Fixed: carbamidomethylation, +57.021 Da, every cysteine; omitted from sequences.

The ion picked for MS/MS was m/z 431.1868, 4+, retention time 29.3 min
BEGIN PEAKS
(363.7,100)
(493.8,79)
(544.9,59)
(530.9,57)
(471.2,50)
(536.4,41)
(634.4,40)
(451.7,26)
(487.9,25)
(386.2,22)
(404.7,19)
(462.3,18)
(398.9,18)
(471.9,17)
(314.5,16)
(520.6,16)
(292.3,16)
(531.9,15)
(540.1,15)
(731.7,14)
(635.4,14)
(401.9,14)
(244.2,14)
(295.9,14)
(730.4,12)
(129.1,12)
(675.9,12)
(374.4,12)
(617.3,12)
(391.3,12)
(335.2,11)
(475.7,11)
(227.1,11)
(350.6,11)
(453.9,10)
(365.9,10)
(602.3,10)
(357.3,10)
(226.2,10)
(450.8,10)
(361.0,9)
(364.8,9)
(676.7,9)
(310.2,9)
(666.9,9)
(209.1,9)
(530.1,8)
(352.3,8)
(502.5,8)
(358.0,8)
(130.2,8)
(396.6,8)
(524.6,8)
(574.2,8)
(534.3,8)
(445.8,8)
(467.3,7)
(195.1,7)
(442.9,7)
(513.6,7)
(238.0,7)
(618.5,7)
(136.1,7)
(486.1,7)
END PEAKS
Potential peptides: {"NEKFDFGHW(+31.99)GHCR": "85%"}
Chemical formula: C75H100N24O22S
Calculated monoisotopic mass: 1720.7165 Da
Mass error: +0.9 ppm
Intensity explained: 38%
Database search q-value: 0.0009
Neutral mass: 1720.718 Da
Order not shown by the fragments: N1-E2, H8-H11, C12-R13
Fragment ions: 363.7 [y8+++]; 493.8 [y11+++]; 544.9 [y8++]; 471.2 [y7++]; 634.4 [b5+]; 635.4 [b5+ isotope]; 244.2 [b2+]; 675.9 [y10++]; 391.3 [b6++]; 335.2 [y2+]; 602.3 [y9++]; 442.9 [y6++]

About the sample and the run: Species: Sus scrofa domesticus. Sample conditions: strain: Pietrain; material: ejaculated spermatozoa; health: mature fertile; fraction: gel band 19; extract: SDS extraction, SDS-PAGE in-gel tryptic digest. The digesting enzyme was trypsin. For these measurements the instrument was LTQ Orbitrap Velos and fragmentation was done by CID. Expect fragment mass errors of up to 0.5 m/z.